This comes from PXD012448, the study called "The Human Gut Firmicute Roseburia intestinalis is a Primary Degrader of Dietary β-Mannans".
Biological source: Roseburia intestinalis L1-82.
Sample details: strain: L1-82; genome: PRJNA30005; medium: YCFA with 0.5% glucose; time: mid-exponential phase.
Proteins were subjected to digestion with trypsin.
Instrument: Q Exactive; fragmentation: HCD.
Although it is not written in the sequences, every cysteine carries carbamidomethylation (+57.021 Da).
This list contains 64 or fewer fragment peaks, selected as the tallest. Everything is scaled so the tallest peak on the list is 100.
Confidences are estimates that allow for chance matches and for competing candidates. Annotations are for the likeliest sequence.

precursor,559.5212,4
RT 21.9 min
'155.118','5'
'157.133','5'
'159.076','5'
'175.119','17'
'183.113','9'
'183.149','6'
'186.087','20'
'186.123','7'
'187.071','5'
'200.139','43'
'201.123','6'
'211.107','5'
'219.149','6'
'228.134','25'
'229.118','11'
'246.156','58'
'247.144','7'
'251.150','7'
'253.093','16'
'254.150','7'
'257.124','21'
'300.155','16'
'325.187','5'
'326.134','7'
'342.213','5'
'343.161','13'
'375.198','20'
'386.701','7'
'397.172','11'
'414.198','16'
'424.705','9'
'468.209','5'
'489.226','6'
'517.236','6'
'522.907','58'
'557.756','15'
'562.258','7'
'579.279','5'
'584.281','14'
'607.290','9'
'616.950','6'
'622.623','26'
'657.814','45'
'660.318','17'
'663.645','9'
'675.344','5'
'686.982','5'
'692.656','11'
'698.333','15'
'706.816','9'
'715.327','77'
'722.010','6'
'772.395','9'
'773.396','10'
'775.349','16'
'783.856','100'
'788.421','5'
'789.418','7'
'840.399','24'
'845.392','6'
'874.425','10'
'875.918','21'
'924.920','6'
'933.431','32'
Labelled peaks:
mz,ion
159.076,DA-28 internal
175.119,y1
183.113,TV-18 internal
186.087,AN internal
187.071,DA internal
200.139,NL-28 internal
201.123,TV internal
228.134,NL internal
229.118,LD internal
246.156,y2
251.150,IH internal
253.093,HD internal
257.124,b3
300.155,LDA internal
343.161,NLD internal
375.198,y3
414.198,ANLD internal
424.705,y7^2
468.209,b5-17
489.226,y8^2
522.907,y13^3
557.756,y9^2
584.281,y15^3
607.290,y10^2
622.623,y16^3
657.814,y11^2
660.318,y17^3
698.333,y18^3
706.816,y12-17^2
715.327,y12^2
722.010,y19^3
775.349,y13-17^2
783.856,y13^2
840.399,y14^2
875.918,y15^2
924.920,y16-17^2
933.431,y16^2
Peptide: AANLDAIHDTVHEMARDEAR (confidence 99%)
PTMs: none
Molecular formula: C91H147N31O33S
Mass error: +2.6 ppm
Explained intensity: 82%
Protein: Reverse rubrerythrin-1 (rbr3A, C7GAM0)
Organism: Roseburia intestinalis
Neutral mass: 2234.056 Da
Order not fixed by the main ion series: M14-D17